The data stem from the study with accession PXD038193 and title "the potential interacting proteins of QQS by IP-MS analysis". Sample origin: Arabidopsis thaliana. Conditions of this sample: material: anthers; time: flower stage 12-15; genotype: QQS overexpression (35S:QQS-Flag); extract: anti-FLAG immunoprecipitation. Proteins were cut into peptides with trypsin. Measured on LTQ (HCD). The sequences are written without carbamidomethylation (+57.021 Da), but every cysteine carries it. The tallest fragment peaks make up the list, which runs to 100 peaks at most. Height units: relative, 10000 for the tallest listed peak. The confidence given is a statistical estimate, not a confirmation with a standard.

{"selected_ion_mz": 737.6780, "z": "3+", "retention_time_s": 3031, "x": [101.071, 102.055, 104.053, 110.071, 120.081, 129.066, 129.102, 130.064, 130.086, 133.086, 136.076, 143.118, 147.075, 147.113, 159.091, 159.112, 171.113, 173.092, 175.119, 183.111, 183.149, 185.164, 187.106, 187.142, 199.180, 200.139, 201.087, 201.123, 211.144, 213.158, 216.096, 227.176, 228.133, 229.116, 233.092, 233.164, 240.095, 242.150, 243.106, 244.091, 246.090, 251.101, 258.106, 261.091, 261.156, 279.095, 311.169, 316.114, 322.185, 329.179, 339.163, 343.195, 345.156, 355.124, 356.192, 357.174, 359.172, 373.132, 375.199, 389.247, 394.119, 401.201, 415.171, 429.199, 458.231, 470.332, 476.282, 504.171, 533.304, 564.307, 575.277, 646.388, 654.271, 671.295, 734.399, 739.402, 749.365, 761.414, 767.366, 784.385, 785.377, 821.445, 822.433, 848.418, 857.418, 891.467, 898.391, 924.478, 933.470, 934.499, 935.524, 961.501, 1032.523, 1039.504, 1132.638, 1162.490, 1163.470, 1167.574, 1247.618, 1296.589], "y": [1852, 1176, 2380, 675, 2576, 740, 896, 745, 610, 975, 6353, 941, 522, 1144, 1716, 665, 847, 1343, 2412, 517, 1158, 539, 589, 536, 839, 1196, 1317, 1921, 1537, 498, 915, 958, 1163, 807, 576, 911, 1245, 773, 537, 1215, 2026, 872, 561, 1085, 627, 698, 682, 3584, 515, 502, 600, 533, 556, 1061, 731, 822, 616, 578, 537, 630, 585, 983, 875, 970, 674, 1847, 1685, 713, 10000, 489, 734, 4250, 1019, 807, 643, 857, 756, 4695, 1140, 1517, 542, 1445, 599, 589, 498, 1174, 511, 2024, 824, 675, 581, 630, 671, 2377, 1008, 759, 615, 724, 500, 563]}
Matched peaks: y1 (175.12), y3 (389.25), y4 (476.28), y5 (533.30), y6 (646.39), y7 (761.41), y8 (924.48), y9 (1039.50), y10 (1167.57), b2 (201.09), b3 (316.11), b4 (429.20), b6 (671.30), b7 (784.39), y10-H2O++ (575.28), b6-NH3 (654.27), b8-NH3 (898.39), a2 (173.09), a4 (401.20), internal IG-CO (143.12), internal IG (171.11), internal NL-CO (200.14), internal DL-CO (201.12), internal QD-CO (216.10), internal NL (228.13), internal DL (229.12), internal EQ-H2O (240.10), internal LQ (242.15), internal QN (243.11), internal QD (244.09), internal DY-CO (251.10), internal EQ (258.11), internal ME (261.09), internal DY (279.10), internal EQD-H2O (355.12), internal LQN (356.19), internal DLQ (357.17), internal NLM (359.17), internal EQD (373.13), immonium Q (101.07), immonium E (102.06), immonium M (104.05), immonium Y (136.08)
First choice: AEDLQNLMEQDYDIGSTIR, 99%
Calculated monoisotopic mass: 2210.0161 Da
Explained intensity: 61%
Bond coverage: 14 of 18
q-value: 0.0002
Observed mass: 2210.012 Da
Order not shown by the fragments: A1-E2, Q5-N6, M8-E9, T17-I18